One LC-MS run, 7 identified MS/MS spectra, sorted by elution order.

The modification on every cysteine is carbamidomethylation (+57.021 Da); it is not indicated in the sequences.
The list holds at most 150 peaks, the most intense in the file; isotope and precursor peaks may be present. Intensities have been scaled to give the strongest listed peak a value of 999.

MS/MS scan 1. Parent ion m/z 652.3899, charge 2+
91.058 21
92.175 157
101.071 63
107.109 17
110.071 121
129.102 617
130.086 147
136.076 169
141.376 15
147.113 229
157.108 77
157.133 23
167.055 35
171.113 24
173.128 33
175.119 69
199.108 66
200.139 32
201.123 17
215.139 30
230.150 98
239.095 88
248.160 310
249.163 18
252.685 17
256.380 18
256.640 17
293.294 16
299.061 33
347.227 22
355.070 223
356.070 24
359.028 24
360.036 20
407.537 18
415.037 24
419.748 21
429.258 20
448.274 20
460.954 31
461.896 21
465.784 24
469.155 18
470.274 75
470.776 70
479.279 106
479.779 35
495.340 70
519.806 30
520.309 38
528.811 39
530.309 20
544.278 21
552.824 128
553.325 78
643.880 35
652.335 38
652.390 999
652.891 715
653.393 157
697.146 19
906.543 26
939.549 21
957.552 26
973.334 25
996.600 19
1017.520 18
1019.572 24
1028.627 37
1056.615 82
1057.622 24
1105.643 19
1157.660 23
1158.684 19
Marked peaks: 147.113 (y1), 248.160 (y2), 347.227 (y3), 448.274 (y4), 1019.572 (y9), 495.340 (b4), 957.552 (b8), 479.279 (b8++), 1056.615 (b9), 528.811 (b9++), 1157.660 (b10), 129.102 (y1-H2O), 130.086 (y1-NH3), 230.150 (y2-H2O), 419.748 (b7-H2O++), 939.549 (b8-H2O), 470.274 (b8-H2O++), 519.806 (b9-H2O++), 1028.627 (a9), 643.880 (precursor-NH3++), 652.390 (precursor++), 171.113 (internal PT-CO), 173.128 (internal TV-CO), 199.108 (internal PT), 201.123 (internal TV), 136.076 (imm Y), 249.163 (y2 iso1), 470.776 (b8-H2O++ iso1), 479.779 (b8++ iso1), 520.309 (b9-H2O++ iso1), 652.891 (precursor++ iso1), 653.393 (precursor++ iso2), 1057.622 (b9 iso1)
Leading candidate: RKPLPTYTVTK
Match confidence: secure
Chemical formula: C60H102N16O16; Bonds covered: 6 of 10; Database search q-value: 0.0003; Precursor neutral mass: 1302.765 Da; Order not shown by the fragments: R1-K2, P3-L4, P5-Y7

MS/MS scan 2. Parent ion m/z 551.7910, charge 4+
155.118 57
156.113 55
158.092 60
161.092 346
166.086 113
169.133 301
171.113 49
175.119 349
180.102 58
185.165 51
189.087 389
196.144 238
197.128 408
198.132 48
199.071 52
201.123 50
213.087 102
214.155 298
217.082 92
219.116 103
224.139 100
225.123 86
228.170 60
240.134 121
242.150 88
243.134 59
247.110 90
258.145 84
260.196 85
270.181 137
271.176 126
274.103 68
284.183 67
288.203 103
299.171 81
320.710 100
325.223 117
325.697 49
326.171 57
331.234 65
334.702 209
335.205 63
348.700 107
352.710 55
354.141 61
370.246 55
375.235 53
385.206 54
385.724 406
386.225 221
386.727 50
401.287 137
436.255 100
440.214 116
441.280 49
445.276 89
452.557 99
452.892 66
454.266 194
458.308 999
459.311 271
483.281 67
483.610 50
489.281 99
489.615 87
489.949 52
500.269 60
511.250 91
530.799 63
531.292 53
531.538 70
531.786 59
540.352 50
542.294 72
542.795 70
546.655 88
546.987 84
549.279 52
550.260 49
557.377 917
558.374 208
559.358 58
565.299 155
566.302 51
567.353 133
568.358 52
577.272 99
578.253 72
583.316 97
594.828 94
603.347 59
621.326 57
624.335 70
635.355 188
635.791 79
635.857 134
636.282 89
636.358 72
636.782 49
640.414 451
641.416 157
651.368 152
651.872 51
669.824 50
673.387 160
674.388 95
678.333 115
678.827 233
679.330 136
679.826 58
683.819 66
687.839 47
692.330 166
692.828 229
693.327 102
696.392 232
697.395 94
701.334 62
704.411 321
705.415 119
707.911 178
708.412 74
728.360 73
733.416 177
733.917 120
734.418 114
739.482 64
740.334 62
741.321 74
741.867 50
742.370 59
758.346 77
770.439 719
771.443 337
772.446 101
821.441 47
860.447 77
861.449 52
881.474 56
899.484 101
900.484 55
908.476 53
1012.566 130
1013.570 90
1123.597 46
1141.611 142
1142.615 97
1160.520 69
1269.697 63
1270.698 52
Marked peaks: 175.119 (y1), 288.203 (y2), 401.287 (y3), 458.308 (y4), 557.377 (y5), 704.411 (y6), 352.710 (y6++), 242.150 (b2), 758.346 (b6), 701.334 (b12++), 158.092 (y1-NH3), 271.176 (y2-NH3), 441.280 (y4-NH3), 540.352 (y5-NH3), 640.414 (y6-CH4SO), 320.710 (y6-CH4SO++), 739.482 (y7-CH4SO), 224.139 (b2-H2O), 225.123 (b2-NH3), 440.214 (b4-H2O), 577.272 (b5-H2O), 578.253 (b5-NH3), 740.334 (b6-H2O), 741.321 (b6-NH3), 635.791 (b11-H2O++), 636.282 (b11-NH3++), 692.330 (b12-H2O++), 692.828 (b12-NH3++), 741.867 (b13-H2O++), 214.155 (a2), 270.181 (internal GLV), 274.103 (internal SEG), 354.141 (internal SEH), 459.311 (y4 iso1), 636.782 (b11-NH3++ iso1), 641.416 (y6-CH4SO iso1), 693.327 (b12-NH3++ iso1), 705.415 (y6 iso1), 742.370 (b13-H2O++ iso1)
Leading candidate: QISEHYKESEGLVM[Oxidation]VGLLR
Match confidence: secure
Chemical formula: C96H158N26O31S; Bonds covered: 9 of 18; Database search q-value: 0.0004; Precursor neutral mass: 2203.135 Da; Order not shown by the fragments: Q1-I2, S3-Y6, K7-L12
Looks chimeric with: STPVKEIEPDLNALK/3 at m/z 551.97, with 189.087 (b2), 260.196 (y2), 331.234 (y3), 385.206 (b4), 445.276 (y4), 673.387 (y6), 770.439 (y7), 899.484 (y8), 1012.566 (y9), 1141.611 (y10), 1269.697 (y11)

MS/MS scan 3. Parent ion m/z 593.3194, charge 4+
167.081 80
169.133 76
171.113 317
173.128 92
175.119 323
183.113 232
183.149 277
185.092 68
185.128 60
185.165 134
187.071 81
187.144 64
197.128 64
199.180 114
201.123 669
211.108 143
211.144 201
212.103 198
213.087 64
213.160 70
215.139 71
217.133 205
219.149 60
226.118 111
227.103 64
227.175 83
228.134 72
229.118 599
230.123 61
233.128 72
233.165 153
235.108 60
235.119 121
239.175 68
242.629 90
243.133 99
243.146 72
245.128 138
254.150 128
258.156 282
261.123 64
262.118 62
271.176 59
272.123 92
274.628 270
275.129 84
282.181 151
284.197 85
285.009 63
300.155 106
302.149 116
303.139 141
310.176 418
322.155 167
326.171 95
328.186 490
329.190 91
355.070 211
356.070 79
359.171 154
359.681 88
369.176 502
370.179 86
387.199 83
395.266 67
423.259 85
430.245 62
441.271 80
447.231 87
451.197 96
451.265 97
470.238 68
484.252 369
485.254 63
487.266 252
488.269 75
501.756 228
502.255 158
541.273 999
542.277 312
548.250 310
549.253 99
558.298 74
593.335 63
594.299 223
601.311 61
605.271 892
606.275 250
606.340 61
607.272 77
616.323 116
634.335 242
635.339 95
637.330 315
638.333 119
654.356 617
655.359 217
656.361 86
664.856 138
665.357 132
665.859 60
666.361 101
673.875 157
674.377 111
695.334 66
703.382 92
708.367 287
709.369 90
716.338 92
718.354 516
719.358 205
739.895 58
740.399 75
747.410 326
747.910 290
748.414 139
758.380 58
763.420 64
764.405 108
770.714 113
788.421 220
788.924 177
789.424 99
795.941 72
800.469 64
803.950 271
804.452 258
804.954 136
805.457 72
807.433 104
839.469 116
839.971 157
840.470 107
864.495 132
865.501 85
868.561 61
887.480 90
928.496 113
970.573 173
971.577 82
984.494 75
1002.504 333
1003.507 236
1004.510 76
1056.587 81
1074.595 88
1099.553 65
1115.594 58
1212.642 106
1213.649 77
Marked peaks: 175.119 (y1), 322.155 (y2), 451.197 (y3), 548.250 (y4), 274.628 (y4++), 605.271 (y5), 303.139 (y5++), 718.354 (y6), 359.681 (y6++), 928.496 (y8), 229.118 (b2), 328.186 (b3), 441.271 (b4), 1074.595 (b9), 258.156 (y2-CH4SO), 387.199 (y3-CH4SO), 484.252 (y4-CH4SO), 242.629 (y4-CH4SO++), 541.273 (y5-CH4SO), 654.356 (y6-CH4SO), 864.495 (y8-CH4SO), 211.108 (b2-H2O), 310.176 (b3-H2O), 423.259 (b4-H2O), 1056.587 (b9-H2O), 201.123 (a2), 254.150 (internal PGV), 272.123 (internal GVD), 284.197 (internal LLG), 302.149 (internal FPG), 326.171 (internal DPL), 359.171 (internal PFN), 369.176 (internal PGVD), 430.245 (internal KFPG), 487.266 (internal PFNK), 634.335 (internal PFNKF), 230.123 (b2 iso1), 275.129 (y4++ iso1), 329.190 (b3 iso1), 370.179 (internal PGVD iso1), 485.254 (y4-CH4SO iso1), 488.269 (internal PFNK iso1), 542.277 (y5-CH4SO iso1), 549.253 (y4 iso1), 606.275 (y5 iso1), 635.339 (internal PFNKF iso1), 655.359 (y6-CH4SO iso1), 656.361 (y6-CH4SO iso2), 719.358 (y6 iso1), 865.501 (y8-CH4SO iso1)
Leading candidate: EVVLPFNKFPGVDPLLGPEM[Oxidation]R
Match confidence: secure
Chemical formula: C110H172N26O30S; Bonds covered: 11 of 20; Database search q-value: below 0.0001; Precursor neutral mass: 2369.248 Da; Order not shown by the fragments: E1-V2, P5-F9, P10-D13, P14-L15

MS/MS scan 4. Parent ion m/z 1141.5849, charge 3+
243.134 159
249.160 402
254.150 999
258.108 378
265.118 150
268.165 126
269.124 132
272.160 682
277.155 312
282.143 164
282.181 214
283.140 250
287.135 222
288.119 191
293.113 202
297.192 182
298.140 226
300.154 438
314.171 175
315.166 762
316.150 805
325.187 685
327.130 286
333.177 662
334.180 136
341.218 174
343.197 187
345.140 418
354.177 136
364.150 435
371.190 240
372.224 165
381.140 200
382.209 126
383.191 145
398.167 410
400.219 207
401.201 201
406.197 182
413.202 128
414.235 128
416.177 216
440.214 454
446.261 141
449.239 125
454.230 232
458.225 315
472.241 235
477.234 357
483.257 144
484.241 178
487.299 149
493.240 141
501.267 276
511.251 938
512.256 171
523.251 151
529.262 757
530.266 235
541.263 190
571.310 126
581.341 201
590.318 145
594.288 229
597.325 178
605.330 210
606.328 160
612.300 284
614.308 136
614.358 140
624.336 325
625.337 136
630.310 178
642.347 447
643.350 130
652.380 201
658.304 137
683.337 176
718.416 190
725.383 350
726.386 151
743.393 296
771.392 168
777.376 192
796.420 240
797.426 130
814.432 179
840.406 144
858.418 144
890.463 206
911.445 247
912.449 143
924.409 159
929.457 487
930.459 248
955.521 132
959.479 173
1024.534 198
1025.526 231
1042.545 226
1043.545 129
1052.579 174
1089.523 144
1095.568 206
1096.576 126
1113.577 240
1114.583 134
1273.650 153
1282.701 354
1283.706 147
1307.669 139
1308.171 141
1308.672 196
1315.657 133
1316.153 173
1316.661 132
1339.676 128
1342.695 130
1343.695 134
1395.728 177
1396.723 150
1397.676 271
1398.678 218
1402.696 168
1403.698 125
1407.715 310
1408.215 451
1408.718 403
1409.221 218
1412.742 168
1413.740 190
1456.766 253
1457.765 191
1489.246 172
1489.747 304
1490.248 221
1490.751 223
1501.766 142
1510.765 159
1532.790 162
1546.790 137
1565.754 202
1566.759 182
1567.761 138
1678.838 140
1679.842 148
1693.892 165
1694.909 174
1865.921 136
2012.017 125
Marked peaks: 333.177 (y3), 446.261 (y4), 272.160 (b3), 343.197 (b4), 400.219 (b5), 529.262 (b6), 642.347 (b7), 743.393 (b8), 814.432 (b9), 929.457 (b10), 1042.545 (b11), 1113.577 (b12), 1412.742 (b15), 1307.669 (b27++), 1407.715 (b29++), 1489.246 (b30++), 315.166 (y3-H2O), 316.150 (y3-NH3), 254.150 (b3-H2O), 325.187 (b4-H2O), 382.209 (b5-H2O), 511.251 (b6-H2O), 624.336 (b7-H2O), 725.383 (b8-H2O), 796.420 (b9-H2O), 911.445 (b10-H2O), 1024.534 (b11-H2O), 1095.568 (b12-H2O), 372.224 (a5), 501.267 (a6), 243.134 (internal EL), 249.160 (internal YI-CO), 258.108 (internal AGE), 265.118 (internal EY-CO), 277.155 (internal YI), 282.143 (internal GEL-H2O), 282.181 (internal PAL), 288.119 (internal TAD), 293.113 (internal EY), 297.192 (internal KPA), 300.154 (internal GEL), 314.171 (internal IAE), 341.218 (internal ILN), 345.140 (internal SAGE), 364.150 (internal AEY), 371.190 (internal AGEL), 401.201 (internal GELT), 406.197 (internal EYI), 414.235 (internal GDKI), 477.234 (internal IAEY), 571.310 (internal PALTTS), 334.180 (y3 iso1), 512.256 (b6-H2O iso1), 530.266 (b6 iso1), 625.337 (b7-H2O iso1), 643.350 (b7 iso1), 726.386 (b8-H2O iso1), 797.426 (b9-H2O iso1), 912.449 (b10-H2O iso1), 930.459 (b10 iso1), 1043.545 (b11 iso1), 1096.576 (b12-H2O iso1), 1114.583 (b12 iso1), 1308.171 (b27++ iso1), 1308.672 (b27++ iso2), 1408.215 (b29++ iso1), 1408.718 (b29++ iso2), 1409.221 (b29++ iso3), 1413.740 (b15 iso1), 1489.747 (b30++ iso1), 1490.248 (b30++ iso2), 1490.751 (b30++ iso3)
Leading candidate: ALSAGELTADLAGNKPALTTSAM[Oxidation]GDKIAEYILNS
Match confidence: probable
Chemical formula: C147H244N38O53S; Bonds covered: 15 of 33; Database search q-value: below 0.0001; Precursor neutral mass: 3421.733 Da; Order not shown by the fragments: A1-S3, G13-K15, P16-I27, A28-E29, L32-S34

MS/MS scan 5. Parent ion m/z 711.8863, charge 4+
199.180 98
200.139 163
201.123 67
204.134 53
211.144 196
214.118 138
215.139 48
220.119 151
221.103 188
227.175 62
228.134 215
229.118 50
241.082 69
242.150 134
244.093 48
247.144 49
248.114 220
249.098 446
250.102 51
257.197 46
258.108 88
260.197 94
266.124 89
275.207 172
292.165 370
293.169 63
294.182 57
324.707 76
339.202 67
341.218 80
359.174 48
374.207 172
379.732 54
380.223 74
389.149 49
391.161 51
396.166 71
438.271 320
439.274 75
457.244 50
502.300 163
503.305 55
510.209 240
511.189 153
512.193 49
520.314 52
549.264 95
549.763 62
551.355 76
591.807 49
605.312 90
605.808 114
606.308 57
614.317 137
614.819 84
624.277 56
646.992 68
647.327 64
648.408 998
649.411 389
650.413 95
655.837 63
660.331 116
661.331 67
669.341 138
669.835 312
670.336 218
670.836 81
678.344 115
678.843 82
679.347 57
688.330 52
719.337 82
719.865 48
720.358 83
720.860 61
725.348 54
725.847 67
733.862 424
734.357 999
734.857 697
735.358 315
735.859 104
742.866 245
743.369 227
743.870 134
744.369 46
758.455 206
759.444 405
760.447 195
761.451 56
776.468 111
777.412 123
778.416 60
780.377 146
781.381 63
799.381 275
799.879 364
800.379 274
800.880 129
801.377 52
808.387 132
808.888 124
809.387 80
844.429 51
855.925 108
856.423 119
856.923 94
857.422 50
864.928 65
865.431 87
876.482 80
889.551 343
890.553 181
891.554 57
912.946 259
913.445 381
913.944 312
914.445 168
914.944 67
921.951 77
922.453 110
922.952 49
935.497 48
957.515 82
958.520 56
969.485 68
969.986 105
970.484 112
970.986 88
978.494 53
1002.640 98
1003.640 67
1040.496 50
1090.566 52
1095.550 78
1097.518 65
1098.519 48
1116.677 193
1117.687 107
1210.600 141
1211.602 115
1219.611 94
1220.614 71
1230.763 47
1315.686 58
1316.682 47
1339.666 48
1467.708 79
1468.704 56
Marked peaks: 275.207 (y2), 438.271 (y3), 551.355 (y4), 648.408 (y5), 324.707 (y5++), 776.468 (y6), 889.551 (y7), 1002.640 (y8), 1116.677 (y9), 266.124 (b2), 614.317 (b10++), 678.344 (b11++), 742.866 (b12++), 808.387 (b13++), 864.928 (b14++), 921.951 (b15++), 978.494 (b16++), 257.197 (y2-H2O), 759.444 (y6-NH3), 380.223 (y6-NH3++), 248.114 (b2-H2O), 249.098 (b2-NH3), 396.166 (b3-NH3), 510.209 (b4-H2O), 511.189 (b4-NH3), 624.277 (b5-NH3), 780.377 (b6-NH3), 1040.496 (b8-NH3), 1097.518 (b9-NH3), 549.264 (b9-NH3++), 1210.600 (b10-NH3), 605.312 (b10-H2O++), 605.808 (b10-NH3++), 669.341 (b11-H2O++), 669.835 (b11-NH3++), 1467.708 (b12-NH3), 733.862 (b12-H2O++), 734.357 (b12-NH3++), 799.381 (b13-H2O++), 799.879 (b13-NH3++), 855.925 (b14-H2O++), 912.946 (b15-H2O++), 913.445 (b15-NH3++), 969.485 (b16-H2O++), 969.986 (b16-NH3++), 199.180 (internal LL-CO), 200.139 (internal LN-CO), 201.123 (internal DL-CO), 211.144 (internal PI), 227.175 (internal LL), 228.134 (internal LN), 229.118 (internal DL), 242.150 (internal LQ), 258.108 (internal QE), 292.165 (internal YK), 339.202 (internal LQP), 341.218 (internal LNL), 359.174 (internal MLN), 374.207 (internal PIY), 389.149 (internal QEM), 502.300 (internal PIYK), 688.330 (internal PYGLQE), 250.102 (b2-NH3 iso1), 293.169 (internal YK iso1), 439.274 (y3 iso1), 503.305 (internal PIYK iso1), 512.193 (b4-NH3 iso1), 549.763 (b9-NH3++ iso1), 606.308 (b10-NH3++ iso1), 614.819 (b10++ iso1), 649.411 (y5 iso1), 650.413 (y5 iso2), 670.336 (b11-NH3++ iso1), 670.836 (b11-NH3++ iso2), 678.843 (b11++ iso1), 679.347 (b11++ iso2), 734.857 (b12-NH3++ iso1), 735.358 (b12-NH3++ iso2), 735.859 (b12-NH3++ iso3), 743.369 (b12++ iso1), 743.870 (b12++ iso2), 744.369 (b12++ iso3), 760.447 (y6-NH3 iso1), 761.451 (y6-NH3 iso2), 781.381 (b6-NH3 iso1), 800.379 (b13-NH3++ iso1), 800.880 (b13-NH3++ iso2), 801.377 (b13-NH3++ iso3), 808.888 (b13++ iso1), 809.387 (b13++ iso2), 856.423 (b14-H2O++ iso1), 856.923 (b14-H2O++ iso2), 857.422 (b14-H2O++ iso3), 865.431 (b14++ iso1), 890.553 (y7 iso1), 891.554 (y7 iso2), 913.944 (b15-NH3++ iso1), 914.445 (b15-NH3++ iso2), 914.944 (b15-NH3++ iso3), 922.453 (b15++ iso1), 922.952 (b15++ iso2), 970.484 (b16-NH3++ iso1), 970.986 (b16-NH3++ iso2), 1003.640 (y8 iso1), 1098.519 (b9-NH3 iso1), 1117.687 (y9 iso1), 1211.602 (b10-NH3 iso1), 1468.704 (b12-NH3 iso1)
Leading candidate: QHFDLRPYGLQEMLNLLQPIYKK
Match confidence: secure
Chemical formula: C132H206N34O34S; Bonds covered: 13 of 22; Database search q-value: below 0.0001; Precursor neutral mass: 2843.516 Da; Order not shown by the fragments: Q1-H2, F3-L10

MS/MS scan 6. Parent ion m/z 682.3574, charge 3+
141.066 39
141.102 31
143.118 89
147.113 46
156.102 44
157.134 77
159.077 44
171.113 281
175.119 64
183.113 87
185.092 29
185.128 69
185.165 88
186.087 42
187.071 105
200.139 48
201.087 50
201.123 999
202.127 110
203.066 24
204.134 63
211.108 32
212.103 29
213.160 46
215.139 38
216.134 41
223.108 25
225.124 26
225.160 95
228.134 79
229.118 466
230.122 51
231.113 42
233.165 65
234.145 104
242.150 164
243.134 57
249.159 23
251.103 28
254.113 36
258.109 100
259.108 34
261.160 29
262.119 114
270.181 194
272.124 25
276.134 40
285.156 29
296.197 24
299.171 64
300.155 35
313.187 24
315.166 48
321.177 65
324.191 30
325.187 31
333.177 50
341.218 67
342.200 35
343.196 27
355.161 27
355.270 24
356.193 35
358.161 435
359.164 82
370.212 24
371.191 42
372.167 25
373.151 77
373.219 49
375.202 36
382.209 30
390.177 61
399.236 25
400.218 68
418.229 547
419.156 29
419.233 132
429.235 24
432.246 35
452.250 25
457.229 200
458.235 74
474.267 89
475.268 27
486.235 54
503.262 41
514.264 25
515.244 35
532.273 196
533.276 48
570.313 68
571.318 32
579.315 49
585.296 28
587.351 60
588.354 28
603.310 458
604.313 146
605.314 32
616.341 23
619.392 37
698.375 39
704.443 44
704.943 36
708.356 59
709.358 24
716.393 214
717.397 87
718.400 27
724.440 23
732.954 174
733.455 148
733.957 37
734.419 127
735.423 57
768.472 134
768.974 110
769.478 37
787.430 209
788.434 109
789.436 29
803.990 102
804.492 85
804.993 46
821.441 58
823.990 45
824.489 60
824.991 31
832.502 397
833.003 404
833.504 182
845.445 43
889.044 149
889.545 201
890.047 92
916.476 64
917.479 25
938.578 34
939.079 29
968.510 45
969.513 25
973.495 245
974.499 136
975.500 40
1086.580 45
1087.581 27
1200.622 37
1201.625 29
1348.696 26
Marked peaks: 147.113 (y1), 234.145 (y2), 321.177 (y3), 418.229 (y4), 532.273 (y5), 603.310 (y6), 716.393 (y7), 787.430 (y8), 916.476 (y9), 973.495 (y10), 1086.580 (y11), 1200.622 (y12), 229.118 (b2), 358.161 (b3), 457.229 (b4), 570.313 (b5), 698.375 (b6), 845.445 (b7), 216.134 (y2-H2O), 400.218 (y4-H2O), 514.264 (y5-H2O), 515.244 (y5-NH3), 585.296 (y6-H2O), 211.108 (b2-H2O), 201.123 (a2), 429.235 (a4), 143.118 (internal LG-CO), 157.134 (internal AI-CO), 171.113 (internal LG), 185.092 (internal PS), 185.128 (internal AI), 185.165 (internal VL-CO), 186.087 (internal AN), 200.139 (internal NL-CO), 201.087 (internal EA), 212.103 (internal NP), 213.160 (internal VL), 215.139 (internal IE-CO), 225.124 (internal IE-H2O), 228.134 (internal NL), 242.150 (internal LQ), 243.134 (internal IE), 254.113 (internal PSS-H2O), 258.109 (internal GEA), 262.119 (internal FN), 272.124 (internal PSS), 276.134 (internal QF), 285.156 (internal NLG), 299.171 (internal IAN), 300.155 (internal LGE), 324.191 (internal IEV-H2O), 341.218 (internal VLQ), 342.200 (internal IEV), 370.212 (internal AIAN), 371.191 (internal LGEA), 375.202 (internal FNL), 390.177 (internal QFN), 503.262 (internal LQFN), 202.127 (a2 iso1), 230.122 (b2 iso1), 359.164 (b3 iso1), 419.233 (y4 iso1), 458.235 (b4 iso1), 533.276 (y5 iso1), 571.318 (b5 iso1), 604.313 (y6 iso1), 605.314 (y6 iso2), 717.397 (y7 iso1), 718.400 (y7 iso2), 788.434 (y8 iso1), 789.436 (y8 iso2), 917.479 (y9 iso1), 974.499 (y10 iso1), 975.500 (y10 iso2), 1087.581 (y11 iso1), 1201.625 (y12 iso1)
Leading candidate: DIEVLQFNLGEAIANPSSK
Match confidence: secure
Chemical formula: C90H145N23O31; Bonds covered: 17 of 18; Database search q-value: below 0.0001; Precursor neutral mass: 2044.050 Da; Order not shown by the fragments: D1-I2
Looks chimeric with: ADVSYISTGGGAFLEFVEGK/3 at m/z 683.01, with 187.071 (b2), 204.134 (y2), 333.177 (y3), 432.246 (y4), 579.315 (y5), 708.356 (y6), 821.441 (y7), 968.510 (y8)

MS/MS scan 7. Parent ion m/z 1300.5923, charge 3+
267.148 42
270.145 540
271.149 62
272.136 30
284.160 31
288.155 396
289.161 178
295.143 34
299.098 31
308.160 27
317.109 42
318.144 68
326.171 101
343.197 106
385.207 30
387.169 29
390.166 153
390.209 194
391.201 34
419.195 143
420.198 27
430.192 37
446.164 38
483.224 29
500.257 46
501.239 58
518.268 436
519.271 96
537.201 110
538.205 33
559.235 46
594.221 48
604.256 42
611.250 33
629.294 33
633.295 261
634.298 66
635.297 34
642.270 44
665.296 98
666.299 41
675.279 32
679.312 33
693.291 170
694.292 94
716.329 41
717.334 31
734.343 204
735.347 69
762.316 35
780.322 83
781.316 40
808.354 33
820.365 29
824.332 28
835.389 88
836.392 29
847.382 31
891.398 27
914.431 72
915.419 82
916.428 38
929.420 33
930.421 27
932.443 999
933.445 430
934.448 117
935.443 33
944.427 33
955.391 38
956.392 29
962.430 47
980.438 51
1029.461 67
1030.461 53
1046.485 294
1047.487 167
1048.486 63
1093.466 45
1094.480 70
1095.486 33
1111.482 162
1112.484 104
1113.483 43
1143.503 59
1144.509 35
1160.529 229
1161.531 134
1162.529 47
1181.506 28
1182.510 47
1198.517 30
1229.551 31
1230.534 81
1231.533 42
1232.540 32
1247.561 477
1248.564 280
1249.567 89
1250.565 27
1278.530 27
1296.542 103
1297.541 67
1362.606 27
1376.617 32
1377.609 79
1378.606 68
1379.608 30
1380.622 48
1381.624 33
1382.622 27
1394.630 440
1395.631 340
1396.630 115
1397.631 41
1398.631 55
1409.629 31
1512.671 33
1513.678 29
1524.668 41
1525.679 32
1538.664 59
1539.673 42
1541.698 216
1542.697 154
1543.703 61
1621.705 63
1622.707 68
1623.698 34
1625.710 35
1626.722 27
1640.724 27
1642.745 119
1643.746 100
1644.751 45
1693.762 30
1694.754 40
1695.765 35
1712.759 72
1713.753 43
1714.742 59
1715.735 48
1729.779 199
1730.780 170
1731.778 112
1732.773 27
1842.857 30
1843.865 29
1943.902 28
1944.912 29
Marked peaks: 390.209 (y3), 518.268 (y4), 633.295 (y5), 734.343 (y6), 835.389 (y7), 932.443 (y8), 1046.485 (y9), 1160.529 (y10), 1247.561 (y11), 1394.630 (y12), 1541.698 (y13), 1642.745 (y14), 1729.779 (y15), 1842.857 (y16), 1943.902 (y17), 288.155 (b3), 419.195 (b4), 679.312 (b6), 808.354 (b7), 955.391 (b8), 1111.482 (b10), 1198.517 (b11), 1398.631 (b13), 1512.671 (b14), 1714.742 (b16), 271.149 (y2-H2O), 272.136 (y2-NH3), 500.257 (y4-H2O), 501.239 (y4-NH3), 716.329 (y6-H2O), 914.431 (y8-H2O), 915.419 (y8-NH3), 1029.461 (y9-NH3), 1143.503 (y10-NH3), 1229.551 (y11-H2O), 1230.534 (y11-NH3), 1376.617 (y12-H2O), 1377.609 (y12-NH3), 1524.668 (y13-NH3), 1625.710 (y14-NH3), 1712.759 (y15-NH3), 270.145 (b3-H2O), 1047.487 (b10-CH4SO), 1093.466 (b10-H2O), 1380.622 (b13-H2O), 391.201 (a4), 267.148 (internal FF-CO), 295.143 (internal FF), 299.098 (internal NSD-H2O), 317.109 (internal NSD), 390.166 (internal PYE), 430.192 (internal INSD), 483.224 (internal STFF), 537.201 (internal PYEM[Oxidation]), 594.221 (internal PYEM[Oxidation]G), 693.291 (internal PYEM[Oxidation]GV), 289.161 (b3 iso1), 420.198 (b4 iso1), 519.271 (y4 iso1), 538.205 (internal PYEM[Oxidation] iso1), 634.298 (y5 iso1), 635.297 (y5 iso2), 694.292 (internal PYEM[Oxidation]GV iso1), 717.334 (y6-H2O iso1), 735.347 (y6 iso1), 836.392 (y7 iso1), 916.428 (y8-NH3 iso1), 933.445 (y8 iso1), 934.448 (y8 iso2), 935.443 (y8 iso3), 956.392 (b8 iso1), 1030.461 (y9-NH3 iso1), 1048.486 (b10-CH4SO iso1), 1112.484 (b10 iso1), 1113.483 (b10 iso2), 1144.509 (y10-NH3 iso1), 1161.531 (y10 iso1), 1162.529 (y10 iso2), 1231.533 (y11-NH3 iso1), 1232.540 (y11-NH3 iso2), 1248.564 (y11 iso1), 1249.567 (y11 iso2), 1250.565 (y11 iso3), 1378.606 (y12-NH3 iso1), 1379.608 (y12-NH3 iso2), 1381.624 (b13-H2O iso1), 1382.622 (b13-H2O iso2), 1395.631 (y12 iso1), 1396.630 (y12 iso2), 1397.631 (y12 iso3), 1513.678 (b14 iso1), 1525.679 (y13-NH3 iso1), 1542.697 (y13 iso1), 1543.703 (y13 iso2), 1626.722 (y14-NH3 iso1), 1643.746 (y14 iso1), 1644.751 (y14 iso2), 1713.753 (y15-NH3 iso1), 1715.735 (b16 iso1), 1730.780 (y15 iso1), 1731.778 (y15 iso2), 1732.773 (y15 iso3), 1843.865 (y16 iso1), 1944.912 (y17 iso1)
Leading candidate: SSLMPYEM[Oxidation]GVSSINSDLETLSTFFSNNPTTDQTNR
Match confidence: secure
Chemical formula: C164H255N43O63S2; Bonds covered: 25 of 34; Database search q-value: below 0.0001; Precursor neutral mass: 3898.755 Da; Order not shown by the fragments: S1-L3, P5-Y6, G9-V10, S12-I13, S15-D16, L17-E18, T33-R35

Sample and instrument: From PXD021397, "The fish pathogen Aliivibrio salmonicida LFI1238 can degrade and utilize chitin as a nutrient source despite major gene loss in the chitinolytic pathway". The sample under study is from Aliivibrio salmonicida LFI1238. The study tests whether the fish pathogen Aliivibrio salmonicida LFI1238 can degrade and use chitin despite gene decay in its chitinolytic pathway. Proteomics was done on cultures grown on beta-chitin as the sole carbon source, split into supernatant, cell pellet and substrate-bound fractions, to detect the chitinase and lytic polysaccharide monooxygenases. The sample: strain: LFI1238; medium: minimal medium with 1% beta-chitin as sole carbon source; time: mid-exponential phase. Peptides were generated by digestion with trypsin. The peptide ions were fragmented by HCD; the mass spectrometer was Q Exactive.